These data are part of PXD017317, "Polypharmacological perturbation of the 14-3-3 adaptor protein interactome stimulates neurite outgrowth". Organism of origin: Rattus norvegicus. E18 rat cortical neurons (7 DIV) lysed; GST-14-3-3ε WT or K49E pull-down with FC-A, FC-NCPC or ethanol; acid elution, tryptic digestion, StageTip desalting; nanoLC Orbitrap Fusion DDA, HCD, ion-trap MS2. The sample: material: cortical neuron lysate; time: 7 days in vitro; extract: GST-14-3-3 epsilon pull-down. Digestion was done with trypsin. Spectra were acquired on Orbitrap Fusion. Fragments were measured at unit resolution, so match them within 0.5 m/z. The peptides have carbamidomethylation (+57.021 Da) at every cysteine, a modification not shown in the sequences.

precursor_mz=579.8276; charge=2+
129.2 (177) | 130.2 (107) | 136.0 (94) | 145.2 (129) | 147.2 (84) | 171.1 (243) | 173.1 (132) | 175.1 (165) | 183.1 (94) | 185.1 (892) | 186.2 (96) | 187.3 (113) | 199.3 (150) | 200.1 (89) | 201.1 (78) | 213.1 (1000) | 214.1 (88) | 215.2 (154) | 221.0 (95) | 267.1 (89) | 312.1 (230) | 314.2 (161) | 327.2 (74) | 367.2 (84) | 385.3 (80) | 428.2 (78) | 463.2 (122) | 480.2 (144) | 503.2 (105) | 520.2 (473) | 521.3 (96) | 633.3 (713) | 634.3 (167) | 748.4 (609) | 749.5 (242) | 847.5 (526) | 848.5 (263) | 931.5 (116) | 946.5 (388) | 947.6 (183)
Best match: VLVVDLGGGSSR
Confidence in the match: confident
Error: +0.2 ppm
Matched intensity: 69%
Bond coverage: 7 of 11
From protein: Regulator of G-protein signaling 12 (Rgs12, O08774)
Residues: 437-448
Precursor neutral mass: 1157.641 Da
Residues whose order the peaks leave open: V1-L2, G8-S11
Assignments: y1+ at 175.1 | a2+ at 185.1 | b2+ at 213.1 | b3+ at 312.1 | y5+ at 463.2 | y6-NH3+ at 503.2 | y6+ at 520.2 | y6+ M+1 at 521.3 | y7+ at 633.3 | y7+ M+1 at 634.3 | y8+ at 748.4 | y8+ M+1 at 749.5 | y9+ at 847.5 | y9+ M+1 at 848.5 | y10+ at 946.5 | y10+ M+1 at 947.6